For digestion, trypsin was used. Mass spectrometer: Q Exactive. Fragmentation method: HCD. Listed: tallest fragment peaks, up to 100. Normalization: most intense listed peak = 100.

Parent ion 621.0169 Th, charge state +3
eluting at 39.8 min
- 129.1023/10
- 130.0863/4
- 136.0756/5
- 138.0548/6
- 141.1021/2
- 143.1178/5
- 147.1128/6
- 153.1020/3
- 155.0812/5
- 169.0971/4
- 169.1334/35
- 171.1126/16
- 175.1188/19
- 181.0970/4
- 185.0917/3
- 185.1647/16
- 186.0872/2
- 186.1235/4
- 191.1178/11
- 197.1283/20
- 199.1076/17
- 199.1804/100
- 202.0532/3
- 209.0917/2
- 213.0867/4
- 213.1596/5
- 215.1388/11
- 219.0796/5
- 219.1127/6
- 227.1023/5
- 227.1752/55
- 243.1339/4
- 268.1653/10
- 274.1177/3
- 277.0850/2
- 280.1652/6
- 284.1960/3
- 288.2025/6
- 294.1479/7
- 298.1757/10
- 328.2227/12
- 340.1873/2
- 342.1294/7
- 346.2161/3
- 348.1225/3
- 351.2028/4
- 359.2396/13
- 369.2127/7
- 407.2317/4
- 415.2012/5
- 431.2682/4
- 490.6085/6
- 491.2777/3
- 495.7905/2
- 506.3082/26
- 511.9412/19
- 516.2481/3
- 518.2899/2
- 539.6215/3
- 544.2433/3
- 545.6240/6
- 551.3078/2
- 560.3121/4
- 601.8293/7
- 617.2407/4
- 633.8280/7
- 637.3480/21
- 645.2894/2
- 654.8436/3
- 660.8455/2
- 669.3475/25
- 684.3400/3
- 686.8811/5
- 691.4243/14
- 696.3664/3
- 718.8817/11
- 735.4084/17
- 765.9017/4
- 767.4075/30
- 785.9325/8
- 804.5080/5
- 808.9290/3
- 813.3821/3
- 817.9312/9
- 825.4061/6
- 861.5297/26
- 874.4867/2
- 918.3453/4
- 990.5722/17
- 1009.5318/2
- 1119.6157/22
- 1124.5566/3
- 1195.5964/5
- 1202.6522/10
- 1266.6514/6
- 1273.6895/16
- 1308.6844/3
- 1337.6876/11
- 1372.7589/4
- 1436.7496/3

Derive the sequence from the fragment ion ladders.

The precursor at m/z 621.0169, charge 3+, has a neutral mass of 1860.029 Da.

The y ions, taken from the C-terminus, build up from water plus a proton (19.018):
y1 175.1188: +156.1010 = R
y2 288.2025: +113.0837 = L/I
y3 359.2396: +71.0371 = A
y4 506.3082: +147.0686 = F
y5 691.4243: +185.1161 = K(+57.02)
y6 804.5080: +113.0837 = L/I
y7 861.5297: +57.0217 = G
y8 990.5722: +129.0425 = E
y9 1119.6157: +129.0435 = E
y10 1266.6514: +147.0357 = M(+15.99)
y11 1337.6876: +71.0362 = A
y12 1436.7496: +99.0620 = V
From: last y ion; to: whole peptide (MH+); difference: 424.29 = residues not identified by this step

Series: b; read from: N-terminus; start: a proton (1.007):
b2 227.1752: +226.1679 = a gap consistent with L/I + L/I
b3 328.2227: +101.0475 = T

Given the precursor mass, the b ion at 328.2227 and the y ion at 1436.7496 break bonds that are 97.07 apart: P

Putting the steps together: <gap 226.1679>TPVAM(+15.99)EEGLK(+57.02)FALR. This is not a full sequence. Each L may be isoleucine.

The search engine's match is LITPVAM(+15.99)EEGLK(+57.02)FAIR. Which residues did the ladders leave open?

Gap 226.1679 -> LI (226.168)
Total: 1860.018 Da calculated, 1860.029 Da from the precursor.

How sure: 0.90
Assigned peaks: internal VA-CO 143.1178, internal PV-CO 169.1334, internal VA 171.1126, y1 175.1188, internal TP-H2O 181.0970, internal FA-CO 191.1178, internal PV 197.1283, internal TP 199.1076, a2 199.1804, internal IT 215.1388, internal AM(+15.99) 219.0796, internal FA 219.1127, b2 227.1752, internal PVA 268.1653, internal M(+15.99)E 277.0850, internal TPV-H2O 280.1652, y2 288.2025, internal TPV 298.1757, b3 328.2227, y5(2+) 346.2161, internal AM(+15.99)E 348.1225, y3 359.2396, internal TPVA 369.2127, internal PVAM(+15.99) 415.2012, y7(2+) 431.2682, y8(2+) 495.7905, y4 506.3082, y13(3+) 511.9412, internal PVAM(+15.99)E 544.2433, y14(3+) 545.6240, y9-H2O(2+) 551.3078, y9(2+) 560.3121, y10-CH4SO(2+) 601.8293, y10(2+) 633.8280, y11-CH4SO(2+) 637.3480, y11(2+) 669.3475, y12-CH4SO(2+) 686.8811, y5 691.4243, y12(2+) 718.8817, y13-CH4SO(2+) 735.4084, y13(2+) 767.4075, y14-CH4SO(2+) 785.9325, y6 804.5080, y14-H2O(2+) 808.9290, y14(2+) 817.9312, y7 861.5297, y8 990.5722, y9 1119.6157, y10-CH4SO 1202.6522, y10 1266.6514, y11-CH4SO 1273.6895, y11 1337.6876, y12-CH4SO 1372.7589, y12 1436.7496